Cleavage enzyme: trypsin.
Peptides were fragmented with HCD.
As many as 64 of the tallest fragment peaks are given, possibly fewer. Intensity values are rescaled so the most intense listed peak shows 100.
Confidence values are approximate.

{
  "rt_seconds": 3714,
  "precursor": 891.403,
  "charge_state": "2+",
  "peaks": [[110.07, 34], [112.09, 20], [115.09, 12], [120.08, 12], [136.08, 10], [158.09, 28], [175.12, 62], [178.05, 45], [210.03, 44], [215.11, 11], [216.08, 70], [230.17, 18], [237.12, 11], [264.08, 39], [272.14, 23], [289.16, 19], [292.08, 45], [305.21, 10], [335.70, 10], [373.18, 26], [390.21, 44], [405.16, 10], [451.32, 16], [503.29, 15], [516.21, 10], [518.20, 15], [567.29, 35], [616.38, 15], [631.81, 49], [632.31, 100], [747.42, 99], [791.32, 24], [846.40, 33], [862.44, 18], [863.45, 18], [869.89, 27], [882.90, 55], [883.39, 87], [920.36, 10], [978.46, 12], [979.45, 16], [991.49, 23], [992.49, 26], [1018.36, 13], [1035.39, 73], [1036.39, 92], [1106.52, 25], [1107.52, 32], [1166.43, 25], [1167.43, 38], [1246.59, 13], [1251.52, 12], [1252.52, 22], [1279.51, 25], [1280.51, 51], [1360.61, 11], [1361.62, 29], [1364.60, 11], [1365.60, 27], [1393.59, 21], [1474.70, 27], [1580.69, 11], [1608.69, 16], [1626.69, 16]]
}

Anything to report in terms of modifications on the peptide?
Yes. Modification list: carbamidomethylation on C1.

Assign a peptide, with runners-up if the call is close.
1. C[Carbamidomethyl]MLDRDEDMLITGGR	99%

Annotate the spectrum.
112.09	immonium R-NH3
158.09	y1-NH3
175.12	y1
215.11	y2-NH3
264.08	a2
272.14	y3-NH3
289.16	y3
292.08	b2
373.18	y4-NH3
390.21	y4
405.16	b3
503.29	y5
516.21	DRDE internal
518.20	b8²⁺
616.38	y6
631.81	y11²⁺
747.42	y7
791.32	b6
862.44	y8
863.45	y8 M+1
920.36	b7
991.49	y9
992.49	y9 M+1
1018.36	b8-NH3
1035.39	b8
1036.39	b8 M+1
1106.52	y10
1107.52	y10 M+1
1166.43	b9
1251.52	a10
1279.51	b10
1360.61	y12-NH3

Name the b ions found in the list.
b2, b3, b6, b7, b8, b9 and b10.

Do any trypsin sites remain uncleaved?
The enzyme failed to cut after R5, giving a count of 1.

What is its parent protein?
Xanthine dehydrogenase/oxidase (Xdh, Q00519, Mus musculus), residues 828 to 842.